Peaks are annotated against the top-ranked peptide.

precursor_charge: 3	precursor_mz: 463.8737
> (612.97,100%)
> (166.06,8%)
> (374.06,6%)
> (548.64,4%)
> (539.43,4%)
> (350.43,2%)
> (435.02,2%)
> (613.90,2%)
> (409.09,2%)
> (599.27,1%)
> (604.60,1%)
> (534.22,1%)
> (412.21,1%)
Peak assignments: y1 at 166.06; b10-18^2 at 539.43; b10^2 at 548.64; b11^2 at 612.97
Likeliest peptide: DEAAHHAISYEF, probability 60%

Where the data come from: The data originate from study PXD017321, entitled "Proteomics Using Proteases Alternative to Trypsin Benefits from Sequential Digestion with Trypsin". This sample is of Schizosaccharomyces pombe OY26 origin. Recorded for this sample: strain: oy26; material: whole cell lysate; extract: in-gel digest with AspN. Peptides were generated by digestion with Asp-N. For these measurements the instrument was LTQ Orbitrap Elite and fragmentation was done by CID. Fragments were measured at unit resolution, so match them within 0.5 m/z.